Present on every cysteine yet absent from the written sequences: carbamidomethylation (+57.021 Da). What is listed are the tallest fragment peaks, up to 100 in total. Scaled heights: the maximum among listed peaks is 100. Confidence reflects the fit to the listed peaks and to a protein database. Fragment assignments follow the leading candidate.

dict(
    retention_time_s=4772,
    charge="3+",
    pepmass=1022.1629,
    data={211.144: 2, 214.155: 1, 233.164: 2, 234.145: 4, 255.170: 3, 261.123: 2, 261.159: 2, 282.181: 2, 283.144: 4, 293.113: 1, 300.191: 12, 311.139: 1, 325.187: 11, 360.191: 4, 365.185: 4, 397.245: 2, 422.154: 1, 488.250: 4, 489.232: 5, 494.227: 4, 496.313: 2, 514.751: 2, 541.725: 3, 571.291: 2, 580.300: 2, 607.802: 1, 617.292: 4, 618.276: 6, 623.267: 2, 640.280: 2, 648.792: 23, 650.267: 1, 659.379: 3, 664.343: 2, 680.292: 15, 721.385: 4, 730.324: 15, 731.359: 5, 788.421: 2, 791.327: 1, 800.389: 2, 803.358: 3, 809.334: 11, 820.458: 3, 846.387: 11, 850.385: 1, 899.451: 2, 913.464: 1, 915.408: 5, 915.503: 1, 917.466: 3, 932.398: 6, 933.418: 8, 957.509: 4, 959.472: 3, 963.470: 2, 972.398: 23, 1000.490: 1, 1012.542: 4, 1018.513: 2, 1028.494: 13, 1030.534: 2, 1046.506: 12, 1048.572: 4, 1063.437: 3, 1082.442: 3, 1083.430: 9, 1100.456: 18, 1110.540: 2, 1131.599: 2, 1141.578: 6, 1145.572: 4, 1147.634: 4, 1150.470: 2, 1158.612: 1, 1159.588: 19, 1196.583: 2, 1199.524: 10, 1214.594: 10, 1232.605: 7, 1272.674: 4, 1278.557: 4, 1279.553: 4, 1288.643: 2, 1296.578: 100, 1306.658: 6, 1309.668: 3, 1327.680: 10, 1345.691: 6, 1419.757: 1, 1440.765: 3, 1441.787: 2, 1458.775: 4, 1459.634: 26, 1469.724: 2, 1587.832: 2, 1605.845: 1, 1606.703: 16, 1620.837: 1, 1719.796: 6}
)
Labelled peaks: 1296.578 y11, 1459.634 y12, 648.792 y11++, 972.398 y8, 1100.456 y9, 1606.703 y13, 680.292 y6, 730.324 y12++, 300.191 b3, 325.187 int PVQ, 809.334 y7, 1214.594 b11-H2O, 1327.680 b12-H2O, 1199.524 y10, 1083.430 y9-NH3, 1232.605 b11, 618.276 int PVYEE, 1719.796 y14, 1345.691 b12, 489.232 int PVYE, 731.359 int PVYEEL, 283.144 int FY-CO, 494.227 y4, 1458.775 b13, 234.145 y2, 365.185 y3, 488.250 int YPVQ, 1012.542 b9-H2O, 1145.572 b10, 1279.553 y11-NH3, 1278.557 y11-H2O, 360.191 int PVY, 617.292 int PVQYE, 1440.765 b13-H2O, 541.725 y9-H2O++, 659.379 b6, 917.466 b8, 1082.442 y9-H2O, 397.245 b4, 282.181 b3-H2O, 261.159 int LF, 899.451 b8-H2O, 233.164 int LF-CO, 788.421 b7, 640.280 y11-NH3++, 211.144 int LP, 496.313 b5, 261.123 int YP, 623.267 y5, 1587.832 b14-H2O, 791.327 y7-H2O, 1605.845 b14, 293.113 int YE, 422.154 int YEE, 311.139 int FY
Sequences that fit: {"SVLPVYEELN(+0.98)SLLFYPVQYEGEEMSK": "confident, 99%"}
Mods: deamidation on N10
Elemental formula: C141H210N28O46S
Error: -0.2 ppm
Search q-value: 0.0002
Precursor neutral mass: 3063.467 Da

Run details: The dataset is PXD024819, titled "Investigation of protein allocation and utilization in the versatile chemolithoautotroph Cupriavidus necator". The sample derives from Cupriavidus necator H16. Sample details: strain: H16 (DSM 428); genome: GCA_000009285.2; material: whole cells; setting: chemostat steady state; medium: minimal medium, ammonium limitation (fructose carbon source); dilution rate: 0.25 per hour. The peptides come from proteins digested with trypsin. The measurements used Q Exactive HF as the mass spectrometer and HCD for fragmentation.